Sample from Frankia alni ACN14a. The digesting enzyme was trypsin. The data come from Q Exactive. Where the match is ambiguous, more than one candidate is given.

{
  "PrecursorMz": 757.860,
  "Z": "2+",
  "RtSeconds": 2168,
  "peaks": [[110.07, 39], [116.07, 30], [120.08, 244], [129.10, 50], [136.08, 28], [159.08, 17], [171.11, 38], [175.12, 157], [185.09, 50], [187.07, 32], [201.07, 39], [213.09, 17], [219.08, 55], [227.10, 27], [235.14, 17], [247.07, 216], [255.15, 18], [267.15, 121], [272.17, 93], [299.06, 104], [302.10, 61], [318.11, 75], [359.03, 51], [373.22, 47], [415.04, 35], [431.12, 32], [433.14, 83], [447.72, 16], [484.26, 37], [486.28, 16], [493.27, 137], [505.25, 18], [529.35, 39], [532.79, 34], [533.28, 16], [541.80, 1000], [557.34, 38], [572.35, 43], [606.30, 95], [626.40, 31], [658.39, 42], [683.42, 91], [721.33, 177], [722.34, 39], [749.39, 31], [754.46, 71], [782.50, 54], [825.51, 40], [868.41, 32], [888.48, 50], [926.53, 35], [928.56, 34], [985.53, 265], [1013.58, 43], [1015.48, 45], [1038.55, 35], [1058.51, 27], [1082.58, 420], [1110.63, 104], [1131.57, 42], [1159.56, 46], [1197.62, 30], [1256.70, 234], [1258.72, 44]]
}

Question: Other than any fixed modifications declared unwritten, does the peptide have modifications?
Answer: Nope.

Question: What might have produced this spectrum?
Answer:
#1 MDADPPETTALTPR 0.99

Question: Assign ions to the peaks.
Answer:
175.12  y1
272.17  y2
373.22  y3
557.34  y5
658.39  y6
888.48  y8
985.53  y9
493.27  y9²⁺
1082.58  y10
541.80  y10²⁺
1197.62  y11
247.07  b2
318.11  b3
433.14  b4
255.15  y2-NH3
484.26  y9-H2O²⁺
532.79  y10-H2O²⁺
533.28  y10-NH3²⁺
219.08  a2
159.08  internal DA-CO
185.09  internal DP-CO
187.07  internal DA
213.09  internal DP
227.10  internal PE
302.10  internal DAD

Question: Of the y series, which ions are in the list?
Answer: y1, y2, y3, y5, y6, y8, y9, y10 and y11.

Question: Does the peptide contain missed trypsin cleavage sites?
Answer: The peptide contains none.

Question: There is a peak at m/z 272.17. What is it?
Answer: m/z: 272.17 | Ion: y2 | Description: the last 2 residues (PR), charge 1+